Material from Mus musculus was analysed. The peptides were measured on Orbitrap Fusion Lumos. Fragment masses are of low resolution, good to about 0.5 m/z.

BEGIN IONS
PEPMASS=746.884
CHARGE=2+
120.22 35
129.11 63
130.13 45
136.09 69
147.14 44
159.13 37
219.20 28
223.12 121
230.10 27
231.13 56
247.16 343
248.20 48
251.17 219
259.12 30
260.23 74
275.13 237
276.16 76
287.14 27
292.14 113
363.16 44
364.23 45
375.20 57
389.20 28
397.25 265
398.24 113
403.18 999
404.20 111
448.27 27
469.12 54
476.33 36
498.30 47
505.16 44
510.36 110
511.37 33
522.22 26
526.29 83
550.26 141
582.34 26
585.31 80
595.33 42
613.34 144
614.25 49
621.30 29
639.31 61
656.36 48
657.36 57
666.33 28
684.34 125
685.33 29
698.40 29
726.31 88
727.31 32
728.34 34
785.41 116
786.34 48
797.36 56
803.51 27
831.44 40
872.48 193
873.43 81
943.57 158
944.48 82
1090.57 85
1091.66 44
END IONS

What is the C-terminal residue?
Lysine, i.e. K.

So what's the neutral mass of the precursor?
A neutral mass of 1491.753 Da follows from (m/z − 1.00728) × 2.

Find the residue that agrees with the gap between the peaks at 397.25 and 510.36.
Here the gap is 113.11, a match for leucine or isoleucine (L/I) with its residue mass of 113.08.

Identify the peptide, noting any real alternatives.
(-17.03)-QYQFASGAFLHIK - 0.99

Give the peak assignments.
y1 at 147.14, y2 at 260.23, y3 at 397.25, y4 at 510.36, y5 at 657.36, y7 at 785.41, y8 at 872.48, y9 at 943.57, y10 at 1090.57, b2 at 275.13, b3 at 403.18, b4 at 550.26, b5 at 621.30, y1-H2O at 129.11, a2 at 247.16, a3 at 375.20, a4 at 522.22, imm. F at 120.22, imm. Y at 136.09, b3 M+1 at 404.20, y4 M+1 at 511.37, y7 M+1 at 786.34, y8 M+1 at 873.43, y9 M+1 at 944.48, y10 M+1 at 1091.66

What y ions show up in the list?
y1, y2, y3, y4, y5, y7, y8, y9 and y10.

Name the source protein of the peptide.
Programmed cell death 6-interacting protein (Pdcd6ip, Q9WU78), residues 152 to 164.

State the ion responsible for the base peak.
At m/z 403.18 the ion is b3, which denotes the first 3 residues (QYQ), charge 1+.

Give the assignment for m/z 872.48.
Identity of m/z 872.48: y8 - the last 8 residues (SGAFLHIK), charge 1+.